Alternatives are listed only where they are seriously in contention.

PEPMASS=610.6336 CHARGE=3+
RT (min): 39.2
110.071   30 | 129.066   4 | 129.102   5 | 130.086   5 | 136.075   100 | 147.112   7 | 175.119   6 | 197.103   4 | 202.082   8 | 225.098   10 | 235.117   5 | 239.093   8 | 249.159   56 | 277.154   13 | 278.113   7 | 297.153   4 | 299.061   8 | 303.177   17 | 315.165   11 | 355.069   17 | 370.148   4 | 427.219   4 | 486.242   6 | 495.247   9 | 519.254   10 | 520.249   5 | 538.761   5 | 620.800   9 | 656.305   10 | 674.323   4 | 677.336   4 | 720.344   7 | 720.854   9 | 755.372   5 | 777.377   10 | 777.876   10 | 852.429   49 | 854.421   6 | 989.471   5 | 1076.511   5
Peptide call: LYNSLYSHPVHSEQR - very high, 99%
Modifications: none | Error: -3.6 ppm | Order taken from the database: L1-Y2, S4-Y6, S12-E13
Annotation:
110.071   30 <Imm-H> | 129.066   4 <n/a> | 129.102   5 <n/a> | 130.086   5 <n/a> | 136.075   100 <Imm-Y> | 147.112   7 <n/a> | 175.119   6 <y1> | 197.103   4 <int. SH-CO> | 202.082   8 <int. NS> | 225.098   10 <int. SH> | 235.117   5 <int. HP> | 239.093   8 <n/a> | 249.159   56 <a2> | 277.154   13 <b2> | 278.113   7 <int. YN> | 297.153   4 <int. NSL-H2O> | 299.061   8 <n/a> | 303.177   17 <y2> | 315.165   11 <int. NSL> | 355.069   17 <n/a> | 370.148   4 <n/a> | 427.219   4 <n/a> | 486.242   6 <y8-H2O 2+> | 495.247   9 <y8 2+> | 519.254   10 <y4> | 520.249   5 <n/a> | 538.761   5 <y9 2+> | 620.800   9 <n/a> | 656.305   10 <y5> | 674.323   4 <n/a> | 677.336   4 <n/a> | 720.344   7 <y12 2+> | 720.854   9 <n/a> | 755.372   5 <y6> | 777.377   10 <y13 2+> | 777.876   10 <y13 2+ iso1> | 852.429   49 <y7> | 854.421   6 <n/a> | 989.471   5 <n/a> | 1076.511   5 <y9>

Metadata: Proteins were proteolysed with trypsin. The instrument was Q Exactive, and the fragmentation method was HCD.